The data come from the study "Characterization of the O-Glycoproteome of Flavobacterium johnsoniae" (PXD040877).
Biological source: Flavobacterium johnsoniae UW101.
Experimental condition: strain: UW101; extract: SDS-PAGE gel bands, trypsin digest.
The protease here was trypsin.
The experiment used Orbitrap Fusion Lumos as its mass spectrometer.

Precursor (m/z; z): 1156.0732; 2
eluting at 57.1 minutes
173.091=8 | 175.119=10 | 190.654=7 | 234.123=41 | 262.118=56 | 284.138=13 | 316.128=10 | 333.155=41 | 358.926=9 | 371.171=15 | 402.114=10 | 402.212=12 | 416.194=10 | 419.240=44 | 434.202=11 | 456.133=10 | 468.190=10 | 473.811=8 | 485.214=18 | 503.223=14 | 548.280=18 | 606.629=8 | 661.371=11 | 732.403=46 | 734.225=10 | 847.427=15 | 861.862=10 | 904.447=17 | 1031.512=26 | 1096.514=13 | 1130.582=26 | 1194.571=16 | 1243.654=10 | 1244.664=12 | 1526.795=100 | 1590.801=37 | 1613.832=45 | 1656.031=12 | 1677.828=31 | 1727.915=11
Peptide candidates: {"NFATSISPWIVTM(+15.99)DALEPFR": "99%"}
Modified residues: oxidation on M13
Chemical formula: C106H159N25O31S
Error: -1.6 ppm
Explained intensity: 79%
Cleavages seen: 12 of 19
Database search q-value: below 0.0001
Protein: fumarylacetoacetase (Fjoh_3411, A5FED7)
Protein positions: 263-282
Taxon: Flavobacterium johnsoniae
Neutral mass: 2310.132 Da
Fragment ions:
m/z 175.119: y1+
m/z 419.240: y3+
m/z 548.280: y4+
m/z 661.371: y5+
m/z 732.403: y6+
m/z 847.427: y7+
m/z 1194.571: y10+
m/z 1590.801: y13+
m/z 1677.828: y14+
m/z 262.118: b2+
m/z 333.155: b3+
m/z 434.202: b4+
m/z 402.212: y3-NH3+
m/z 1031.512: y9-CH4SO+
m/z 1130.582: y10-CH4SO+
m/z 1526.795: y13-CH4SO+
m/z 1613.832: y14-CH4SO+
m/z 316.128: b3-NH3+
m/z 416.194: b4-H2O+
m/z 503.223: b5-H2O+
m/z 234.123: a2+
m/z 173.091: int AT
m/z 284.138: int PW
m/z 371.171: int SPW